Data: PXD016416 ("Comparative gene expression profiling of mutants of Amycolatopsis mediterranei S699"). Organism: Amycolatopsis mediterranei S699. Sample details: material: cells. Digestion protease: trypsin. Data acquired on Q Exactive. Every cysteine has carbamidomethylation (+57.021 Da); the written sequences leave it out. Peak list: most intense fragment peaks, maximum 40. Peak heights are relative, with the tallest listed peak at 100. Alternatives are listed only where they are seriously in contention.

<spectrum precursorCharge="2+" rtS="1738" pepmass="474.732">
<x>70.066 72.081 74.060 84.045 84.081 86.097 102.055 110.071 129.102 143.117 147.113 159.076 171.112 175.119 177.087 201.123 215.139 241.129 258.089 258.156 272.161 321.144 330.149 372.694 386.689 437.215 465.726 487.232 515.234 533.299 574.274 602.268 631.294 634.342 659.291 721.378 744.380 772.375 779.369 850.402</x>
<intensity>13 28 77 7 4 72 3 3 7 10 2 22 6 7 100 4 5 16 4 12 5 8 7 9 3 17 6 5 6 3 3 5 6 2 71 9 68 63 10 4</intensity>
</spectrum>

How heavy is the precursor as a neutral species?
Applying (m/z − 1.00728) × 2 yields 947.449 Da.

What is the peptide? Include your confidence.
TRPCSGITG
Reliability: very strong

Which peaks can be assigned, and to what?
177.087 → y2 +TG
258.156 → b2 +TR
515.234 → b4 +PC
602.268 → b5 +S
659.291 → b6 +G
330.149 → b6(2+)
772.375 → b7 +I
386.689 → b7(2+)
437.215 → b8(2+) +T
159.076 → y2-H2O
272.161 → y3-H2O
241.129 → b2-NH3
321.144 → b6-H2O(2+)
74.060 → a1
574.274 → a5
631.294 → a6
744.380 → a7
465.726 → precursor-H2O(2+)
143.117 → GI-CO internal
171.112 → GI internal
215.139 → IT internal
258.089 → PC internal
70.066 → Imm-P
86.097 → Imm-L/I

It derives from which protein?
Gamma-glutamylcyclotransferase (RAM_04685, A0A9R0U6B2), residues 132 to 140.

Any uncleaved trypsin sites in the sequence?
None present.

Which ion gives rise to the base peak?
m/z 177.087 is identified as y2, representing the last 2 residues (TG), charge 1+.

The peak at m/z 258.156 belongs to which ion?
m/z 258.156, ion b2, the first 2 residues (TR), charge 1+.